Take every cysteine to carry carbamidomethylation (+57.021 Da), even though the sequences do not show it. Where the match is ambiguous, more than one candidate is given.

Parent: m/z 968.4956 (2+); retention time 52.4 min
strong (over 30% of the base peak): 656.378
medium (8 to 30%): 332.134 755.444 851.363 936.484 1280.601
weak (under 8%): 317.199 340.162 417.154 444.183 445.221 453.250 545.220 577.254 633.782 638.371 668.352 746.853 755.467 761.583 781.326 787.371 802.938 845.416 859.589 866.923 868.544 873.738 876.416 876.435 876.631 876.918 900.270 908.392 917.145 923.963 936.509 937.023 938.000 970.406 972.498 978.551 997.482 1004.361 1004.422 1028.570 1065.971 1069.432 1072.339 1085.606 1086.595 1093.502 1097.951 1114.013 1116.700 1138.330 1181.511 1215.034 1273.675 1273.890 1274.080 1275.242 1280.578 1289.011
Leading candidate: LAM(+15.99)LCM(+15.99)VGCIVPELLGK 0.90
Modifications: oxidation on M3 and oxidation on M6; Chemical formula: C83H146N20O24S4; Monoisotopic mass: 1934.9702 Da; Precursor error: +3.3 ppm; Matched intensity: 49%; Backbone bonds with an ion: 7 of 16; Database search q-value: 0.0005; Order not shown by the fragments: L1-A2, L4-V7, P12-K17
Fragment ions:
638.371	y6-H2O
656.378	y6
755.467	y7
787.371	b7-CH4SO
802.938	y14++
851.363	b7
868.544	y8
876.435	y15++
908.392	b8
936.484	p-CH4SO++
1004.422	b9-CH4SO
1028.570	y9
1085.606	y10
1086.595	y10 isotope
1181.511	b10
1280.578	b11

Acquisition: The material is from Euglena gracilis. Proteins were proteolysed with trypsin.